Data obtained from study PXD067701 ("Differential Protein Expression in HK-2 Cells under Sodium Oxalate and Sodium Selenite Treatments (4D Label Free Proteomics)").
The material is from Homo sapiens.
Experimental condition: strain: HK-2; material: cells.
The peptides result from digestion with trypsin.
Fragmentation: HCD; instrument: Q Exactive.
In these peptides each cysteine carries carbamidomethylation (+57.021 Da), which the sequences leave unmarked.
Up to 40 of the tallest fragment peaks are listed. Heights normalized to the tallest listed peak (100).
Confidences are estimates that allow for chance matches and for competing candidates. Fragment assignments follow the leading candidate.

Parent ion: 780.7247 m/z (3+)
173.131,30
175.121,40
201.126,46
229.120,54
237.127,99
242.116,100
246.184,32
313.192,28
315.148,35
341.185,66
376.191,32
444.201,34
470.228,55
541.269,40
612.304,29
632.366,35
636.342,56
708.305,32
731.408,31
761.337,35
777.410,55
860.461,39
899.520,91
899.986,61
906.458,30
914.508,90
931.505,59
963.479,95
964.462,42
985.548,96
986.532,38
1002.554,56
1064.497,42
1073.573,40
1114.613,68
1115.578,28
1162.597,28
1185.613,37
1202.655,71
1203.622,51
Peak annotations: 237.127 (a2); 246.184 (y2); 708.305 (b5); 777.410 (y7); 906.458 (y8); 963.479 (y9); 1162.597 (b9)
Rank 1: TYWQELIDLNTGESTDIDVK (strong)
PTMs: none | Elemental formula: C103H158N24O38 | Calculated monoisotopic mass: 2339.1169 Da | Intensity explained: 18% | Stretches of unproven order: T1-E5, L6-L9, N10-T11, S14-D18, V19-K20